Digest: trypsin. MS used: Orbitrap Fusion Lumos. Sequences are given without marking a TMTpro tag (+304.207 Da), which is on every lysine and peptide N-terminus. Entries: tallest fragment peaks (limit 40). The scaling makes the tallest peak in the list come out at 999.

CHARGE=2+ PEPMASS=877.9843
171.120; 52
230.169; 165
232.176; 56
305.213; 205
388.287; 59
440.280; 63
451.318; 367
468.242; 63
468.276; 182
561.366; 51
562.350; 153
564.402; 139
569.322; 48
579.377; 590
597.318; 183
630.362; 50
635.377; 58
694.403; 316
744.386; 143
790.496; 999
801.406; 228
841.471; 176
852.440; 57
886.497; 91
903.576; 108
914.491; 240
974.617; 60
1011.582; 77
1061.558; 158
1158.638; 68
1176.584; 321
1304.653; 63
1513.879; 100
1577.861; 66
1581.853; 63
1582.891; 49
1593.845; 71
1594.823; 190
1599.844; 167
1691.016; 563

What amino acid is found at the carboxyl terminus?
K (lysine).

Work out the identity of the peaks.
305.213 → tag ion
440.280 → a1
451.318 → y1
468.276 → b1
561.366 → y2-H2O
562.350 → y2-NH3
569.322 → a2
579.377 → y2
597.318 → b2
694.403 → y3
744.386 → b3
801.406 → b4
841.471 → y4
886.497 → a5
914.491 → b5
1011.582 → y6
1061.558 → b6
1158.638 → y7
1176.584 → b7
1304.653 → b8

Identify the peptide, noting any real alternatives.
#1 YEFGIFN[Deamidated]QK, very high, 99%

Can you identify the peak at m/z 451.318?
What appears at m/z 451.318 is y1, namely the last residue (K), charge 1+.

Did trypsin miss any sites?
None present.